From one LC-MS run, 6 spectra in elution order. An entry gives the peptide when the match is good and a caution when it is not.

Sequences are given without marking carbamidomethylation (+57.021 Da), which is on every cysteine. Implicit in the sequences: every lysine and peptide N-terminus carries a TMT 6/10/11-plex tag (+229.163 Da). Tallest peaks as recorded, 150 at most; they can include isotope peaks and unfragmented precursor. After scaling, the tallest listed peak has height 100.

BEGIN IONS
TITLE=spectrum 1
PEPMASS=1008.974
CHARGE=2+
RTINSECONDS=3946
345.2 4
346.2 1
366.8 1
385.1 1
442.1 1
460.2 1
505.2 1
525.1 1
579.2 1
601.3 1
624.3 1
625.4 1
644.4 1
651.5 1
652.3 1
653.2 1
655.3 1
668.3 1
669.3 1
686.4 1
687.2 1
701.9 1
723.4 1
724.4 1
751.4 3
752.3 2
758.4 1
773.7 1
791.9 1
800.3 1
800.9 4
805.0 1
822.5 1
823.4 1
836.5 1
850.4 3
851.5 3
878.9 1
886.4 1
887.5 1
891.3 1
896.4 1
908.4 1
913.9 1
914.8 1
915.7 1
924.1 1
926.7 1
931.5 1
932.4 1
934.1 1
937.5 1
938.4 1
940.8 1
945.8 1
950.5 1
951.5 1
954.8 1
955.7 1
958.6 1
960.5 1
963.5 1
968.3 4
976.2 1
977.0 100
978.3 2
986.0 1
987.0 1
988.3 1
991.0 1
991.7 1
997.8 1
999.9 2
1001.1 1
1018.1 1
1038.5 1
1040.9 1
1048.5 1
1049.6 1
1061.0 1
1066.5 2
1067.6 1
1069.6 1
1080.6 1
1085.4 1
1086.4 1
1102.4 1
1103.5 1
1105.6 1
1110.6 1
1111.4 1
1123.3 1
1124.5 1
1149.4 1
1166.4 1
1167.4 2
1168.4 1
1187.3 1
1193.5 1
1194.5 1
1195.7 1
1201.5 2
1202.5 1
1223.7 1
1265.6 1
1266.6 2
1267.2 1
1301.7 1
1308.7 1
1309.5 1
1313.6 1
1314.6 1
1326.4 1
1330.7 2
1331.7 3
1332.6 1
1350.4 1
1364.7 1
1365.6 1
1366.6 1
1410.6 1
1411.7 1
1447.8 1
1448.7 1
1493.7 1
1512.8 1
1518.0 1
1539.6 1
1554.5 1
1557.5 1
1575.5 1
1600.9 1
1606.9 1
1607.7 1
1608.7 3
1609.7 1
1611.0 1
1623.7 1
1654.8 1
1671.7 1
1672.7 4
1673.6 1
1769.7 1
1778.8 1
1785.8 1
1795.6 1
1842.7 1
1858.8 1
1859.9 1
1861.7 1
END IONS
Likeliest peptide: DCFVVSEGANTM(ox)DIGR as its M+1 isotope
Match probability: 0.55
Next best: DCFVVSEGAN(deam)TM(ox)DIGR [0.30]
Labelled peaks for the first candidate: [(751.4, "b4"), (850.4, "b5")]

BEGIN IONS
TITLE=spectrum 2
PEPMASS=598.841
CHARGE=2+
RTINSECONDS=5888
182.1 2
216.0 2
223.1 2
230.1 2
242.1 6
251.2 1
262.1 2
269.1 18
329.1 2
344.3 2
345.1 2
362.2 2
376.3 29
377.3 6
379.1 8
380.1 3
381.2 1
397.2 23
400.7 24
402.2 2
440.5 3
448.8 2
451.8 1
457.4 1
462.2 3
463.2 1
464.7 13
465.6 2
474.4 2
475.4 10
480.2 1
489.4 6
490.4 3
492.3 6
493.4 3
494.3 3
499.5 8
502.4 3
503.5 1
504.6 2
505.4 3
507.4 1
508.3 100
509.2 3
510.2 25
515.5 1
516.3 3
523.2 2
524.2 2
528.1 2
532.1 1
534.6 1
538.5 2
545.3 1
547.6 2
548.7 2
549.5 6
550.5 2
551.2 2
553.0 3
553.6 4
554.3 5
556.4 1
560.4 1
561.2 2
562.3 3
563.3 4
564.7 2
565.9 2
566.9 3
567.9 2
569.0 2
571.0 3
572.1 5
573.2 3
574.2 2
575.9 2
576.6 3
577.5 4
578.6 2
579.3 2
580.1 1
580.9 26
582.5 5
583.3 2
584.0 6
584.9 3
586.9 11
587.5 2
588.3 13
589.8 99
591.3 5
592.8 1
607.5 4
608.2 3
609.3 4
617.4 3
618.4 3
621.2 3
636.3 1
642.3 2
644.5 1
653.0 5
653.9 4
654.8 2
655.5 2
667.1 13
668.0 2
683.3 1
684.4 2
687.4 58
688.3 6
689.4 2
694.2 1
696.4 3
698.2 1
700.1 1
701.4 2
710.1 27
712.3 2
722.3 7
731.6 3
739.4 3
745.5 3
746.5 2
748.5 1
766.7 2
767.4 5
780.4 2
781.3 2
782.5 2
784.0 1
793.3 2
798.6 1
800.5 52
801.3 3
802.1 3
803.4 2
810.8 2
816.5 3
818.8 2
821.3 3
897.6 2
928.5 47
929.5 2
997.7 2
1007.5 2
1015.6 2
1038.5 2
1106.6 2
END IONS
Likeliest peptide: SSALVIQSY
Match probability: 0.99
Next best: none
Formula: C51[13C]4H90N11[15N]O17 | Cleavage: one end was not made by the enzyme
Labelled peaks: [(182.1, "y1"), (269.1, "y2"), (376.3, "a2"), (379.1, "y3-18"), (397.2, "y3"), (475.4, "b3"), (492.3, "y4-18"), (510.2, "y4"), (588.3, "b4"), (589.8, "p-18(2+)"), (591.3, "y5-18"), (609.3, "y5"), (687.4, "b5"), (688.3, "b5 M+1"), (722.3, "y6"), (782.5, "b6-18"), (800.5, "b6"), (928.5, "b7"), (929.5, "b7 M+1")]

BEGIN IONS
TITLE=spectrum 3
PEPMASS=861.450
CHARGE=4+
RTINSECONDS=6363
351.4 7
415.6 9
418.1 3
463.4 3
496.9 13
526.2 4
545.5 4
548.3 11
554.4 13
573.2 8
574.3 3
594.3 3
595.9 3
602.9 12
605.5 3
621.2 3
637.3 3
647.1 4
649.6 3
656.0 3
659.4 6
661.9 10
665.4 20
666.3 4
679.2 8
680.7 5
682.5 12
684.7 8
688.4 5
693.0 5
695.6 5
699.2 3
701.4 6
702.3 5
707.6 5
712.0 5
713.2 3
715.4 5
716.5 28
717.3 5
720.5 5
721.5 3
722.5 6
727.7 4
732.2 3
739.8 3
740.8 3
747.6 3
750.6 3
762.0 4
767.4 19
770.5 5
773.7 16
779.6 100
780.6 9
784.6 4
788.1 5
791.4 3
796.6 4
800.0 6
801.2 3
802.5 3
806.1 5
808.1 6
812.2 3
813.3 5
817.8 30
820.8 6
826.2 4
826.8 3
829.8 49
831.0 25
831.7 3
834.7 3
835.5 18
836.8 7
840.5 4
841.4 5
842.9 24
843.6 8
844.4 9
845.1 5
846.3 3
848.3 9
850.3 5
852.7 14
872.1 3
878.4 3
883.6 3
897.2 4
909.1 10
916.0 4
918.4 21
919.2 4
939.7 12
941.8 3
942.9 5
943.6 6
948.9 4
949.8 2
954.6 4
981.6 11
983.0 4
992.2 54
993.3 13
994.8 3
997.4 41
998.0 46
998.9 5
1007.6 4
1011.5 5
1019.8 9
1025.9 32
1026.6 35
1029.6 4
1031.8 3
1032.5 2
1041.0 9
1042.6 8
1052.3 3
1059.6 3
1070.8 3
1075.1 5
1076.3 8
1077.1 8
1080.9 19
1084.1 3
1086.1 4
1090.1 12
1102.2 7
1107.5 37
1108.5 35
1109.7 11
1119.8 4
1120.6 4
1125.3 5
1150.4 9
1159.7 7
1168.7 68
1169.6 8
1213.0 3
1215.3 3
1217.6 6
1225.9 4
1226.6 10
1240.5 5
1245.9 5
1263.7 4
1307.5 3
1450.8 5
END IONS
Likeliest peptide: QSQQQYDPSTGPPVQNAASLHTPLPQLPGR as its M+1 isotope
Match probability: 0.30
Next best: none
Labelled peaks: [(496.9, "b6(2+)"), (554.4, "b7(2+)"), (573.2, "b3"), (574.3, "b3 M+1"), (602.9, "b8(2+)"), (701.4, "b4"), (779.6, "y23(3+)"), (939.7, "y18-18(2+)"), (997.4, "y19(2+)"), (1025.9, "y20(2+)"), (1076.3, "y21(2+)"), (1107.5, "b7 or b19(2+)")]

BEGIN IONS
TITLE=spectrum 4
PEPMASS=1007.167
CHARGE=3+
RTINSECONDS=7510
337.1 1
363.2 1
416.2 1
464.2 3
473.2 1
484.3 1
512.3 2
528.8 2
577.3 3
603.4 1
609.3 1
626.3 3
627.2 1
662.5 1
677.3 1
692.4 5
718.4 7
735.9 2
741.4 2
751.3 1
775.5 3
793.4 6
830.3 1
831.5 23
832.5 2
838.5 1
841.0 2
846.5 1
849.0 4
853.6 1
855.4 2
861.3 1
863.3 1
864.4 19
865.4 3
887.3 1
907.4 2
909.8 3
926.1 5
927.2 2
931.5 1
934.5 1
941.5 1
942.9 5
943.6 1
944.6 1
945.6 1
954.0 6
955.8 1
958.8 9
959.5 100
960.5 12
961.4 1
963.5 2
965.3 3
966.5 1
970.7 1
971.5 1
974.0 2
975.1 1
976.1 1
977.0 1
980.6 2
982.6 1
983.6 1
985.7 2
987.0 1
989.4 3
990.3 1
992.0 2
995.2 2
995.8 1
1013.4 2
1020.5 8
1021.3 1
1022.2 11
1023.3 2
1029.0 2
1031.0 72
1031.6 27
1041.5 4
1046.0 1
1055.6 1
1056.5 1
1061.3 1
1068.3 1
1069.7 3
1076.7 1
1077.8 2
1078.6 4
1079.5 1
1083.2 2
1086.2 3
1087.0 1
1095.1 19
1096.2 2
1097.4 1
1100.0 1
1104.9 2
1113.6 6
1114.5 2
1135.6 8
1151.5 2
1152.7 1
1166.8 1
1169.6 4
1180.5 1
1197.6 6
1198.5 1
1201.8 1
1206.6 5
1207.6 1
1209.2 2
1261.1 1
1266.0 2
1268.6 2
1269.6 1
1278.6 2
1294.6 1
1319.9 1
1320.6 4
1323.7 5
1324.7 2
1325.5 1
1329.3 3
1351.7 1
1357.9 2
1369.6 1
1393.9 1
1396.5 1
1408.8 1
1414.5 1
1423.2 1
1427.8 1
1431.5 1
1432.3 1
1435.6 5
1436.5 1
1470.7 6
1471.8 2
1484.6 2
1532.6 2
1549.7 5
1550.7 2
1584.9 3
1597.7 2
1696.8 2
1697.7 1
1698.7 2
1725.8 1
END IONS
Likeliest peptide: SGTQDIQPGPLFNN(deam)NADGVATDITSTR
Match probability: 0.60
Next best: SGTQDIQPGPLFNNN(deam)ADGVATDITSTR [0.35]
Labelled peaks for the first candidate: [(464.2, "y4"), (577.3, "y5"), (692.4, "y6"), (793.4, "y7"), (831.5, "b6"), (832.5, "b6 M+1"), (849.0, "y16(2+)"), (864.4, "y8"), (865.4, "y8 M+1"), (907.4, "b15(2+)"), (942.9, "b16(2+)"), (954.0, "y18(2+)"), (959.5, "b7"), (960.5, "b7 M+1"), (1020.5, "y10"), (1022.2, "y20-18(2+)"), (1029.0, "b18(2+)"), (1031.0, "y20(2+)"), (1069.7, "b19-18(2+)"), (1078.6, "b19(2+)"), (1095.1, "y21(2+)"), (1113.6, "b9"), (1114.5, "b9 M+1"), (1135.6, "y11"), (1151.5, "y22(2+)"), (1206.6, "y12"), (1207.6, "y12 M+1"), (1320.6, "y13"), (1329.3, "b24(2+)"), (1435.6, "y14"), (1436.5, "y14 M+1"), (1470.7, "b12"), (1471.8, "b12 M+1"), (1549.7, "y15"), (1550.7, "y15 M+1"), (1584.9, "b13")]

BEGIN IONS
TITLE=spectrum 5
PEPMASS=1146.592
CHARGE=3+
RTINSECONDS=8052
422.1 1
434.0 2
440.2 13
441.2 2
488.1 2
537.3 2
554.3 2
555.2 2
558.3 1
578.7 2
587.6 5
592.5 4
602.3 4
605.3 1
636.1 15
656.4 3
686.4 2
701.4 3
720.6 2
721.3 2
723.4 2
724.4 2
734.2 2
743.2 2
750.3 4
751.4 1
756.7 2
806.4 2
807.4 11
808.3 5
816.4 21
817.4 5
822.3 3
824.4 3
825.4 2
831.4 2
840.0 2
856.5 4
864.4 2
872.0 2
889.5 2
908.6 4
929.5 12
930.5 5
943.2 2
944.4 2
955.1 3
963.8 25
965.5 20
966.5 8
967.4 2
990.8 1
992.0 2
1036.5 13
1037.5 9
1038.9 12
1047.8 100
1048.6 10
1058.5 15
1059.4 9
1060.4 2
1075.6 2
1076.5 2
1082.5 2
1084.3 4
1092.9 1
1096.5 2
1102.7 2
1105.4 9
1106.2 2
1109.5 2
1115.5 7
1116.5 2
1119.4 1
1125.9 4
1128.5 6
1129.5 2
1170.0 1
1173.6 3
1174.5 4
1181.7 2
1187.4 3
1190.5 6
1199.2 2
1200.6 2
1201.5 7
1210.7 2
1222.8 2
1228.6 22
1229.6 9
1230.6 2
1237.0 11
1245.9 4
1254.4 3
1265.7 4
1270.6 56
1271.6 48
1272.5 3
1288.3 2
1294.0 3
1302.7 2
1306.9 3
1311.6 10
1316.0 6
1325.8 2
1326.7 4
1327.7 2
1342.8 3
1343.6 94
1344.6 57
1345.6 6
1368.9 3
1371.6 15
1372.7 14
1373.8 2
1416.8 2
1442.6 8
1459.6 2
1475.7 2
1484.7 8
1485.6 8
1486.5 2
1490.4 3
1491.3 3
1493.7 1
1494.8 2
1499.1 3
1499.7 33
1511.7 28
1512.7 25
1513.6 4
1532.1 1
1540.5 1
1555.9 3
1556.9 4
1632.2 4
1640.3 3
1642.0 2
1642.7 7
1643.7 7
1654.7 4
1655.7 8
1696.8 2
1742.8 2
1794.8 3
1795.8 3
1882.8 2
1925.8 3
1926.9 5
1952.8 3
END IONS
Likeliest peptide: EENVDIEGLDPAPSVSALTPHAGTGPVNPPAR as its M+1 isotope
Match probability: 0.98
Next best: none
Formula: C146[13C]4H239N40[15N]O51
Labelled peaks: [(440.2, "y4"), (441.2, "y4 M+1"), (554.3, "y5"), (602.3, "b3"), (636.1, "y13(2+)"), (701.4, "b4"), (750.3, "y7"), (751.4, "y7 M+1"), (807.4, "y8"), (808.3, "y8 M+1"), (816.4, "b5"), (817.4, "b5 M+1"), (908.6, "y9"), (929.5, "b6"), (930.5, "b6 M+1"), (963.8, "y20(2+)"), (965.5, "y10"), (966.5, "y10 M+1"), (1036.5, "y11"), (1037.5, "y11 M+1"), (1038.9, "y22-17(2+) or y22-18(2+)"), (1047.8, "y22(2+)"), (1058.5, "b7"), (1059.4, "b7 M+1"), (1105.4, "y23(2+)"), (1115.5, "b8"), (1116.5, "b8 M+1"), (1173.6, "y12"), (1228.6, "b9"), (1229.6, "b9 M+1"), (1237.0, "b22(2+)"), (1270.6, "y13"), (1271.6, "y13 M+1"), (1311.6, "y27(2+)"), (1326.7, "b10-17"), (1327.7, "b10-17 M+1"), (1343.6, "b10"), (1344.6, "b10 M+1"), (1368.9, "y28(2+)"), (1371.6, "y14"), (1372.7, "y14 M+1"), (1442.6, "b27(2+)"), (1484.7, "y15"), (1485.6, "y15 M+1"), (1499.7, "b28(2+)"), (1511.7, "b12"), (1512.7, "b12 M+1"), (1555.9, "y16"), (1794.8, "b15"), (1795.8, "b15 M+1")]

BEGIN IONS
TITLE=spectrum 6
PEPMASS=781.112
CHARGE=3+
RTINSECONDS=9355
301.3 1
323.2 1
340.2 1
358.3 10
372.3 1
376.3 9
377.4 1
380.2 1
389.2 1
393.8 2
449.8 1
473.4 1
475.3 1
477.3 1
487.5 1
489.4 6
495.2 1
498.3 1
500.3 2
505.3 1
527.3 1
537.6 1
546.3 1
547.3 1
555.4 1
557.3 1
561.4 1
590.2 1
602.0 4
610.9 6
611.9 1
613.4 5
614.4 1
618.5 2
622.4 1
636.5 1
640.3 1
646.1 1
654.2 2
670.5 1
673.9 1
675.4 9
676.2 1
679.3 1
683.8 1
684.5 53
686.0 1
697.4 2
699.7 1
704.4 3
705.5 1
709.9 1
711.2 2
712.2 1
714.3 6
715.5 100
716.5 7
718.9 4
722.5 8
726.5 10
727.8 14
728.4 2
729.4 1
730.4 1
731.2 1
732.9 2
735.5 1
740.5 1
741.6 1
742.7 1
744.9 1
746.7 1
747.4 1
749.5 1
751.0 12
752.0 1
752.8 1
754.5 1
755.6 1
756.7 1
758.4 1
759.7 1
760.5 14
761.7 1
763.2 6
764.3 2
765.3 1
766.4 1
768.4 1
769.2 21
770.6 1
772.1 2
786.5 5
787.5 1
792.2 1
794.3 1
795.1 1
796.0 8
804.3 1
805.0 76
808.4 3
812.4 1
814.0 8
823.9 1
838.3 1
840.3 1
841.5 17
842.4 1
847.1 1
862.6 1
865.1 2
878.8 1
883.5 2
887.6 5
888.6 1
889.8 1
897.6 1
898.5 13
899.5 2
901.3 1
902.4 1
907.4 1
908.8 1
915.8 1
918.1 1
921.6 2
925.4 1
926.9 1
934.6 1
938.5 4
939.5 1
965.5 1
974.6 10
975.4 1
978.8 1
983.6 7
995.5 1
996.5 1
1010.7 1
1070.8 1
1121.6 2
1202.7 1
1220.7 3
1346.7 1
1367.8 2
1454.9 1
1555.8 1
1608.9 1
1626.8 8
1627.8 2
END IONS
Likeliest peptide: AAGALLN(deam)GPPQFSTAPEIK
Match probability: 0.99
Next best: none
Formula: C101[13C]8H175N23[15N]2O31
Labelled peaks: [(358.3, "y1-18 or y4(2+)"), (376.3, "y1"), (377.4, "y1 M+1"), (489.4, "y2"), (602.0, "b11-18(2+)"), (610.9, "b11(2+)"), (613.4, "b5"), (614.4, "b5 M+1"), (618.5, "y3"), (675.4, "b12-18(2+)"), (684.5, "b12(2+)"), (715.5, "y4"), (716.5, "y4 M+1"), (718.9, "b13-18(2+)"), (722.5, "y11(2+)"), (726.5, "b6"), (727.8, "b13(2+)"), (751.0, "y12(2+)"), (786.5, "y5"), (787.5, "y5 M+1"), (805.0, "b15-18(2+)"), (808.4, "y13(2+)"), (814.0, "b15(2+)"), (841.5, "b7"), (842.4, "b7 M+1"), (865.1, "y14(2+)"), (887.6, "y6"), (888.6, "y6 M+1"), (898.5, "b8"), (899.5, "b8 M+1"), (974.6, "y7"), (975.4, "y7 M+1"), (983.6, "b18(2+)"), (1220.7, "b11"), (1626.8, "b15"), (1627.8, "b15 M+1")]

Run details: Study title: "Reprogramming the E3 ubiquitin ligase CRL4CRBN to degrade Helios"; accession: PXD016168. The biological source of the sample is Homo sapiens. Conditions of this sample: run type: fraction series; strain: Jurkat; material: cells; health: T-cell acute lymphoblastic leukemia cell line; time: 4 hours; tmt channels: vehicle (DMSO) x3, ALV1 1 µM, ALV2 1 µM; fraction: 3. Digestion of the proteins employed trypsin. Instrument used: Orbitrap Fusion Lumos. Fragmentation used: CID. The fragment scans are low resolution (about ±0.5 m/z).